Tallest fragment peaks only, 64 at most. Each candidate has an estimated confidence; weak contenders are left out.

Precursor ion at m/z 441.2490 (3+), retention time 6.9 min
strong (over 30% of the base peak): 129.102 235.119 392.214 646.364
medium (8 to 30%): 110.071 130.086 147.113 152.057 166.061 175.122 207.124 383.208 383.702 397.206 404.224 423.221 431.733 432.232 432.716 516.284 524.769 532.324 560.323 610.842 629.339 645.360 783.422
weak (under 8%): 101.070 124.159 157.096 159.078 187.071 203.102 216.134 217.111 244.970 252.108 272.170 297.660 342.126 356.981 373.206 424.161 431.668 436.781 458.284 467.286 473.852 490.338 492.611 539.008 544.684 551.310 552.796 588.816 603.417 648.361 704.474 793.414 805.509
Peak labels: y1 +K at 147.113; y4 +SKK at 490.338; y5 +L at 603.417; y6 +T at 704.474; y7 +T at 805.509; y8 2+ +Q at 467.286; y10 2+ +GE at 560.323; y11 2+ +T at 610.842; b2 +TT at 203.102; y1-H2O at 129.102; y1-NH3 at 130.086; y8-H2O 2+ at 458.284; y10-H2O 2+ at 551.310; imm Q at 101.070
Possible peptides: {"TTGEQTTLSKKK": "90%"}
Elemental formula: C55H100N16O21
Monoisotopic mass: 1320.7249 Da
Share of listed intensity explained: 21%
Bond coverage: 8 of 11
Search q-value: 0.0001
Organism: Akkermansia muciniphila
Stretches of unproven order: G3-E4, S9-K11

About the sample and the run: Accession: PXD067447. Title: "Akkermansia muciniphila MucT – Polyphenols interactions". Species: Akkermansia muciniphila ATCC BAA-835. Recorded for this sample: strain: MucT (ATCC BAA-835); material: cells; medium: basal medium; treatment: vehicle control; time: 21 h. Proteolytic enzyme: trypsin. Acquisition: HCD on Orbitrap Exploris 480.